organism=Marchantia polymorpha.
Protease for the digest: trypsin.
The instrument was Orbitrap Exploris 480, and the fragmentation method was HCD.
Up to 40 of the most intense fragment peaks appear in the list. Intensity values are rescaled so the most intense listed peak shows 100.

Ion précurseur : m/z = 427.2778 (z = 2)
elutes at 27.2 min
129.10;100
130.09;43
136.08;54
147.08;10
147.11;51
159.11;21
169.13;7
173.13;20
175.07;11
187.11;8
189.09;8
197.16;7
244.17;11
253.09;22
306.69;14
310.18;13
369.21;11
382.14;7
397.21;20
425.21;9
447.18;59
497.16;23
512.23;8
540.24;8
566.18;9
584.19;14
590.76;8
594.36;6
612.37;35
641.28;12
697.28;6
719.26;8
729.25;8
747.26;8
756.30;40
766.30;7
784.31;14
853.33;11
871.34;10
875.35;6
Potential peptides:
1. KLPVATPK, 0.90
Modifications: none; Calculated monoisotopic mass: 852.5433 Da; Error: -2.6 ppm; Intensity explained: 36%; Cleavages seen: 3 of 7; Order taken from the database: K1-L2, P3-T6
Fragment matches:
mz,ion
129.10,y1-H2O
130.09,y1-NH3
147.11,y1
244.17,y2
306.69,y6^2+
369.21,internal PVAT
594.36,y6-H2O
612.37,y6